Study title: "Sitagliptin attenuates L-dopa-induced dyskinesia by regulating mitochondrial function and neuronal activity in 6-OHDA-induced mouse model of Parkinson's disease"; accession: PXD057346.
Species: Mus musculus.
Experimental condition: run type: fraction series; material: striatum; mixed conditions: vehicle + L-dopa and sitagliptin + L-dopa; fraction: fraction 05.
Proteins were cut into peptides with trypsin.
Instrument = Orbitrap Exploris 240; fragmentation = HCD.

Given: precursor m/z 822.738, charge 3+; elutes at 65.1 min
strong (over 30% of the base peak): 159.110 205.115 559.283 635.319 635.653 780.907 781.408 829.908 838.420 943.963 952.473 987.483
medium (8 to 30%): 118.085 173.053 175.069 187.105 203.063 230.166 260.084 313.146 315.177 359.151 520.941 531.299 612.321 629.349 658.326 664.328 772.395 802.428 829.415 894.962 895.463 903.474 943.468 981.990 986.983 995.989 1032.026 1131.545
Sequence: [TMT6plex]-QRDLYRPLSSDDLDSVGDSV 90%
Modifications: a TMT 6/10/11-plex tag on the N-terminus; Molecular formula: C101[13C]4H169N28[15N]O39; Matched intensity: 72%; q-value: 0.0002; From protein: Isoform 2 of Serine/threonine-protein kinase DCLK1 (Dclk1, Q9JLM8-2); Location: 344-363; Organism: Mus musculus; Measured neutral mass: 2465.192 Da
Ion assignments: 118.085 = y(1); 173.053 = internal GD; 175.069 = internal SS; 187.105 = y(2)-H2O; 203.063 = internal SD; 205.115 = y(2); 230.166 = whole tag; 260.084 = internal GDS; 315.177 = b(3)++; 359.151 = y(4)-H2O; 531.299 = b(6)++; 612.321 = b(3)-NH3; 629.349 = b(3); 772.395 = b(11)-NH3++; 780.907 = b(11)++; 781.408 = b(11)++ isotope; 829.415 = b(12)-H2O++; 829.908 = b(12)-NH3++; 838.420 = b(12)++; 894.962 = b(13)++; 895.463 = b(13)++ isotope; 943.468 = b(14)-H2O++; 943.963 = b(14)-NH3++; 952.473 = b(14)++; 986.983 = b(15)-H2O++; 987.483 = b(15)-NH3++; 995.989 = b(15)++; 1131.545 = b(18)++